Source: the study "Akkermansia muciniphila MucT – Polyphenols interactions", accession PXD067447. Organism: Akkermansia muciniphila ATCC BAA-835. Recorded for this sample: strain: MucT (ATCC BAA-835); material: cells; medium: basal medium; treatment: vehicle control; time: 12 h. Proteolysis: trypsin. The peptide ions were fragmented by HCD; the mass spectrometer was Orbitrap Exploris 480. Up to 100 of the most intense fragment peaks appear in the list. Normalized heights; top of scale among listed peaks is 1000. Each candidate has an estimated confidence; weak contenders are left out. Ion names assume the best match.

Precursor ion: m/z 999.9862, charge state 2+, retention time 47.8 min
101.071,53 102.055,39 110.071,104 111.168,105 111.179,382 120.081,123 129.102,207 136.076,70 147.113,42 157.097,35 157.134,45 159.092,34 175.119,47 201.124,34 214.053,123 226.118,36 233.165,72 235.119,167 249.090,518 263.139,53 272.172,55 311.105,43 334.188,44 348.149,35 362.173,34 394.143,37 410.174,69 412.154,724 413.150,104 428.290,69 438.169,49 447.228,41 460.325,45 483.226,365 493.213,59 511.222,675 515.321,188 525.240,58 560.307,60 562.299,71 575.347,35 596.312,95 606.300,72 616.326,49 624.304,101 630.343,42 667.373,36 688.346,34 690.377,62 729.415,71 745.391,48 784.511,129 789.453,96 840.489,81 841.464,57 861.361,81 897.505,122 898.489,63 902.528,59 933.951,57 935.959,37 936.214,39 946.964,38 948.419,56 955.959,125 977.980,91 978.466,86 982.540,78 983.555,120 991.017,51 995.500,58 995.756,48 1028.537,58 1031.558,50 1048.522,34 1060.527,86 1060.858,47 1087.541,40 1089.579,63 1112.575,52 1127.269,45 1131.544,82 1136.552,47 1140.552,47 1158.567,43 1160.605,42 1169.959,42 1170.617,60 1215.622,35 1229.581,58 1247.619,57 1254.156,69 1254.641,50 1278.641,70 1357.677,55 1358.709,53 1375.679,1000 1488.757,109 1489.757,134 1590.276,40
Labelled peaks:
147.113: y1
428.290: y4
515.321: y5
630.343: y6
840.489: y8
897.505: y9
1028.537: y10
1131.544: y11
1278.641: y12
1375.679: y13
688.346: y13^2
1488.757: y14
249.090: b2
412.154: b3
511.222: b4
624.304: b5
129.102: y1-H2O
201.124: y2-NH3
1357.677: y13-H2O
394.143: b3-H2O
493.213: b4-H2O
560.307: b5-CH4SO
606.300: b5-H2O
483.226: a4
596.312: a5
263.139: int YV
311.105: int M[Oxidation]Y
410.174: int M[Oxidation]YV
120.081: imm(F)
136.076: imm(Y)
1489.757: y14 isotope
First choice: TM[Oxidation]YVIPFCMGPLDSPLAK
Estimated confidence: fairly confident
Modifications: oxidation on M2
Molecular formula: C91H143N19O25S3
Monoisotopic mass: 1997.9665 Da
Precursor error: -4.3 ppm
Explained intensity: 54%
Bonds covered: 13 of 17
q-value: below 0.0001
Species: Akkermansia muciniphila
Residues the ladder does not order: T1-M2, P11-L12, P15-A17